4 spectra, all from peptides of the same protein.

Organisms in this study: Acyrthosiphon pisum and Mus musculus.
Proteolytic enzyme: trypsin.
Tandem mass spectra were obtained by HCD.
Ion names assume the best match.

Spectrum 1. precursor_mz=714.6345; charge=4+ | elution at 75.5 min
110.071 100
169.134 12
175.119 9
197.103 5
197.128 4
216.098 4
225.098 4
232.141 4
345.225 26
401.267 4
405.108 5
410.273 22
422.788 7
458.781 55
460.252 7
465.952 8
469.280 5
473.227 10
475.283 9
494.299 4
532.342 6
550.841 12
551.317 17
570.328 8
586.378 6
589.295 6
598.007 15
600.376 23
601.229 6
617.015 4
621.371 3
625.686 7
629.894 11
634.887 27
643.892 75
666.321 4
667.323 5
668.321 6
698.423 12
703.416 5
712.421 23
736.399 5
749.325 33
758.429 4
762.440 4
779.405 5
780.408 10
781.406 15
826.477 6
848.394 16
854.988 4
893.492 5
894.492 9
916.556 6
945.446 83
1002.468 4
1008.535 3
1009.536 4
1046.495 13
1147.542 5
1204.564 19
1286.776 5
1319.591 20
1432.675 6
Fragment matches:
175.119: y1
232.141: y2
345.225: y3
460.252: y4
589.295: y5
749.325: y6
848.394: y7
945.446: y8
473.227: y8^2
1046.495: y9
1147.542: y10
1204.564: y11
1319.591: y12
1432.675: y13
532.342: b2
401.267: b4^2
916.556: b5
458.781: b5^2
494.299: b6^2
550.841: b7^2
600.376: b8^2
1286.776: b9
643.892: b9^2
712.421: b10^2
475.283: b10^3
826.477: b12^2
551.317: b12^3
854.988: b13^2
570.328: b13^3
634.887: b9-H2O^2
703.416: b10-H2O^2
169.134: internal PV-CO
197.103: internal SH-CO
197.128: internal PV
225.098: internal SH
405.108: internal C[Carbamidomethyl]ED
601.229: internal PVC[Carbamidomethyl]ED
110.071: imm H
Match: [TMTpro]-NILRN[Deamidated]ALVSHLDGTTPVC[Carbamidomethyl]EDIGR
Match confidence: 99%
Close rivals: none

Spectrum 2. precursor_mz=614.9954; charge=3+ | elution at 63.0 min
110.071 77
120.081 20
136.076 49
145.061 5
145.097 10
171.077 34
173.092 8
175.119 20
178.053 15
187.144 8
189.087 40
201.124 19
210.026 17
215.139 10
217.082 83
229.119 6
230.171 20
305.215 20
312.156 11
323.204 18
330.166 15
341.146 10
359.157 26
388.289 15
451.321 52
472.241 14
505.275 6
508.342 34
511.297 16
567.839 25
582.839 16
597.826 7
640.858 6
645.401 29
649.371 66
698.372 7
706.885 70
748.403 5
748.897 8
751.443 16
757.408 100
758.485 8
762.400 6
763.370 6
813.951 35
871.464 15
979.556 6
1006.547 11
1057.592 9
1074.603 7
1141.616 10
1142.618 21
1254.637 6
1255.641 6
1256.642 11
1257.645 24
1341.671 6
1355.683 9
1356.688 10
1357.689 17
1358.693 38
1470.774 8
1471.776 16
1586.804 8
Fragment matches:
451.321: y1
751.443: y3
511.297: y5^2
567.839: y6^2
649.371: y7^2
706.885: y8^2
757.408: y9^2
505.275: y9^3
813.951: y10^2
871.464: y11^2
217.082: b2
330.166: b3
640.858: y7-NH3^2
698.372: y8-NH3^2
748.403: y9-H2O^2
748.897: y9-NH3^2
312.156: b3-H2O
189.087: a2
187.144: internal LT-CO
201.124: internal DL-CO
215.139: internal LT
229.119: internal DL
110.071: imm H
136.076: imm Y
305.215: cleaved tag
Match: TDLTDYLNRHYK[TMTpro]
Match confidence: 99%
Close rivals: none

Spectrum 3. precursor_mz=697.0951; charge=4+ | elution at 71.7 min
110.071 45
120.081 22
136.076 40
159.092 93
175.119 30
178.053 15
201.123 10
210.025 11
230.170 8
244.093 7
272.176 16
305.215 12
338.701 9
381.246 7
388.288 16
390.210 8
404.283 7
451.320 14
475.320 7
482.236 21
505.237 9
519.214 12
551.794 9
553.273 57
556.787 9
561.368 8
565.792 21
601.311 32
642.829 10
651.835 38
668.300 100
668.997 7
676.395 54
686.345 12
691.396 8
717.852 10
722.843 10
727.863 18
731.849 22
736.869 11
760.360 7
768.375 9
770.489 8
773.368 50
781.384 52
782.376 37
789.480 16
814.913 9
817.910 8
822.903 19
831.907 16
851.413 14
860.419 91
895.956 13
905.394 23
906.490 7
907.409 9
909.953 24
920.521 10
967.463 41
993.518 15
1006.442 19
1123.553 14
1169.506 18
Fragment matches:
482.236: y4
553.273: y5
668.300: y6
781.384: y7
967.463: y8
1123.553: y10
404.283: b1
475.320: b2
691.396: b4
906.490: b6
993.518: b7
565.792: b8^2
601.311: b9^2
651.835: b10^2
731.849: b11^2
782.376: b12^2
831.907: b13^2
860.419: b14^2
909.953: b15^2
556.787: b8-H2O^2
642.829: b10-H2O^2
722.843: b11-H2O^2
773.368: b12-H2O^2
822.903: b13-H2O^2
851.413: b14-H2O^2
201.123: internal TV
244.093: internal DAG
110.071: imm H
136.076: imm Y
159.092: imm W
305.215: cleaved tag
Match: [TMTpro]-VASEQSSHATC[Carbamidomethyl]TVGVWIDAGSRY
Match confidence: 99%
Close rivals: none

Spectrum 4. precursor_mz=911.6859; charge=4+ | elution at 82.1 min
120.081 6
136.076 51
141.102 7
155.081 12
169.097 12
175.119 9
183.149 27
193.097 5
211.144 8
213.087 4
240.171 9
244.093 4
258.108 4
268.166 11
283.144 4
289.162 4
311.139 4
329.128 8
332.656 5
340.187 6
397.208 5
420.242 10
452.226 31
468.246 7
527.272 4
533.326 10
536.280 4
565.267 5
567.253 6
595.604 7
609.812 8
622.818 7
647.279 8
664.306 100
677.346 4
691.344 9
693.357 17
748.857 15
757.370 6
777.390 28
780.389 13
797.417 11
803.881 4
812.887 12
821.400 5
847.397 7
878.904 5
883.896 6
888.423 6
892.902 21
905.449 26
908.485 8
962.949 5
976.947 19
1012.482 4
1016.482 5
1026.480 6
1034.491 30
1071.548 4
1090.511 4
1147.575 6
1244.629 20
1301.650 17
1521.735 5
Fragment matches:
175.119: y1
289.162: y2
452.226: y3
567.253: y4
664.306: y5
332.656: y5^2
777.390: y6
905.449: y7
1034.491: y8
1147.575: y9
1244.629: y10
622.818: y10^2
1301.650: y11
1521.735: y13
908.485: b5
1071.548: b6
536.280: b6^2
609.812: b7^2
691.344: b8^2
748.857: b9^2
812.887: b10^2
892.902: b11^2
976.947: b13^2
1026.480: b14^2
1090.511: b16^2
647.279: y5-NH3
888.423: y7-NH3
1016.482: y8-H2O
527.272: b6-H2O^2
803.881: b10-H2O^2
883.896: b11-H2O^2
141.102: internal PA-CO
155.081: internal GP
169.097: internal PA
183.149: internal PI-CO
211.144: internal PI
213.087: internal PD
244.093: internal DQ
258.108: internal EQ
268.166: internal PAV
283.144: internal YF-CO
311.139: internal YF
329.128: internal C[Carbamidomethyl]PA
340.187: internal PIE
397.208: internal GPIE
468.246: internal PIEQ
120.081: imm F
136.076: imm Y
Match: DIC[Carbamidomethyl]SK[TMTpro]YFYDQC[Carbamidomethyl]PAVAGYGPIEQLPDYNR
Match confidence: 99%
Close rivals: none

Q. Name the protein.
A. Cytochrome b-c1 complex subunit 1, mitochondrial (Uqcrc1, Q9CZ13, Mus musculus).

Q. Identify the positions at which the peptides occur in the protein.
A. VASEQSSHATCTVGVWIDAGSRY (59-81), TDLTDYLNRHYK (214-225), NILRNALVSHLDGTTPVCEDIGR (393-415), DICSKYFYDQCPAVAGYGPIEQLPDYNR (443-470).

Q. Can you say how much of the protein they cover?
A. Sequence coverage: 86/480 residues, 18%.